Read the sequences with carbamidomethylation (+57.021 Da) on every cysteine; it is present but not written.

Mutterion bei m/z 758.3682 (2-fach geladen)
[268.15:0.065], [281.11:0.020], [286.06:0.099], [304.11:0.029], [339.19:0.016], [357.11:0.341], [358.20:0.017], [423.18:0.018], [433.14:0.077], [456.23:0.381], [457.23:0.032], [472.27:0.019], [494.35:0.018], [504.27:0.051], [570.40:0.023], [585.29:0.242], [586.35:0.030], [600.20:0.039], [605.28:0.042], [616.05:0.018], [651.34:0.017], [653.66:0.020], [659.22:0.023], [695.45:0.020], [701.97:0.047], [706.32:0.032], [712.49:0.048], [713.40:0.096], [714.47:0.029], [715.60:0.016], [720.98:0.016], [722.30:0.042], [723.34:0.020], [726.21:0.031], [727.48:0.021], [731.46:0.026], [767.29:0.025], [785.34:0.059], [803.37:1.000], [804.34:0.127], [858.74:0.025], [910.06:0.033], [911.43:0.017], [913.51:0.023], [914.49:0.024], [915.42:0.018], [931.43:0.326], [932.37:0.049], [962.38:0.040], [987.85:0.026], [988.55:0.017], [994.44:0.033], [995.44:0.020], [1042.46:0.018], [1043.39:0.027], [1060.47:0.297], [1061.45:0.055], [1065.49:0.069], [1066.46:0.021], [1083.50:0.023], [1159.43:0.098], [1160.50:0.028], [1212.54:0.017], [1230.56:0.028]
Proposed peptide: (ac)-ATAAVEQPTTAEER
Certainty: high, 99%
Runners-up: none found
PTMs: acetylation on the N-terminus
Formula: C62H102N18O26
Theoretical neutral mass: 1514.7213 Da
Cleavages seen: 11 of 13
From protein: Flagellum targeting protein kharon1 (TCDM_03483, V5B3K7)
Protein positions: 2-15
Observed mass: 1514.722 Da
Interpreted peaks: 268.15 is b3-H2O, 286.06 is b3, 304.11 is y2, 339.19 is b4-H2O, 357.11 is b4, 358.20 is b4+i, 433.14 is y3, 456.23 is b5, 457.23 is b5+i, 504.27 is y4, 585.29 is b6, 586.35 is b6+i, 605.28 is y5, 695.45 is b7-H2O, 701.97 is y13^2, 706.32 is y6, 713.40 is b7, 714.47 is b7+i, 785.34 is y7-H2O, 803.37 is y7, 804.34 is y7+i, 911.43 is b9, 913.51 is y8-H2O, 914.49 is y8-NH3, 915.42 is y8-NH3+i, 931.43 is y8, 932.37 is y8+i, 994.44 is b10-H2O, 1042.46 is y9-H2O, 1043.39 is y9-NH3, 1060.47 is y9, 1061.45 is y9+i, 1065.49 is b11-H2O, 1083.50 is b11, 1159.43 is y10, 1160.50 is y10+i, 1230.56 is y11

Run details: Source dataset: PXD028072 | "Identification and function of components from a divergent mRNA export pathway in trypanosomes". Sampled organism(s): Trypanosoma cruzi Dm28c. Experimental condition: strain: Dm28c; treatment: pull-down bait TcSub2. The protease used was trypsin. Acquired on LTQ Orbitrap XL ETD. Expect fragment mass errors of up to 0.5 m/z.